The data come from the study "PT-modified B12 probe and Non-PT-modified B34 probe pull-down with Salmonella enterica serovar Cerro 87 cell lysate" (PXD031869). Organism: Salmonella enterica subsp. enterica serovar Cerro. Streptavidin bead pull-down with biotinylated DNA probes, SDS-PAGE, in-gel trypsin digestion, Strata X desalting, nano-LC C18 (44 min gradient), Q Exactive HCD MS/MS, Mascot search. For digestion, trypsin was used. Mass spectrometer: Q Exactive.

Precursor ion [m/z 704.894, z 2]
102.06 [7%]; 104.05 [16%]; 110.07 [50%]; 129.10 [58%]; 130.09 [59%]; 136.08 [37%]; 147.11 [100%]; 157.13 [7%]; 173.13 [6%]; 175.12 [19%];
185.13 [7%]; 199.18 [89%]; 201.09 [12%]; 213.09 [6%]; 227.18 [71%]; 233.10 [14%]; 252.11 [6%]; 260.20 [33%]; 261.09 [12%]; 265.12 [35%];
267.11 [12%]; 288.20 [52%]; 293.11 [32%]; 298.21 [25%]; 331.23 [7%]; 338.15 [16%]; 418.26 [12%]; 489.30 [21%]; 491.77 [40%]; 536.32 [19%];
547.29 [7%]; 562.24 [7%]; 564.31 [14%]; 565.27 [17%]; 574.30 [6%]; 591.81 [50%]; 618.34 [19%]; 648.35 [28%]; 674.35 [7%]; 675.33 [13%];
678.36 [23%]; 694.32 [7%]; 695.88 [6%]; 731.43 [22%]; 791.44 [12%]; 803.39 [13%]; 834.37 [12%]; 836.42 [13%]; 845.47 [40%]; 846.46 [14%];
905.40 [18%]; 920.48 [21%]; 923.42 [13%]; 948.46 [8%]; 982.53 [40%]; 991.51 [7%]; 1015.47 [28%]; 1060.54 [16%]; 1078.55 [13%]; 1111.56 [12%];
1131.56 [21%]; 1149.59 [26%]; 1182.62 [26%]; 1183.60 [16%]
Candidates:
#1 LLAEHNLEASAIK: 99%
Mods: none
Chemical formula: C62H105N17O20
Explained intensity: 71%
Neutral mass: 1407.773 Da
Order taken from the database: none
Ions assigned:
| m/z | ion |
|---|---|
| 102.06 | imm. E |
| 110.07 | imm. H |
| 129.10 | y1-18 |
| 130.09 | y1-17 |
| 147.11 | y1 |
| 157.13 | int(LA-28) |
| 185.13 | int(LA) |
| 199.18 | a2 |
| 201.09 | int(AE) |
| 227.18 | b2 |
| 252.11 | int(HN) |
| 260.20 | y2 |
| 267.11 | int(EH) |
| 298.21 | b3 |
| 331.23 | y3 |
| 338.15 | int(AEH) |
| 418.26 | y4 |
| 489.30 | y5 |
| 491.77 | y9^2 |
| 536.32 | a5 |
| 547.29 | y10-18^2 |
| 564.31 | b5 |
| 591.81 | y11^2 |
| 618.34 | y6 |
| 648.35 | y12^2 |
| 678.36 | b6 |
| 695.88 | parent-18^2 |
| 731.43 | y7 |
| 791.44 | b7 |
| 845.47 | y8 |
| 920.48 | b8 |
| 982.53 | y9 |
| 991.51 | b9 |
| 1060.54 | b10-18 |
| 1078.55 | b10 |
| 1111.56 | y10 |
| 1131.56 | b11-18 |
| 1149.59 | b11 |
| 1182.62 | y11 |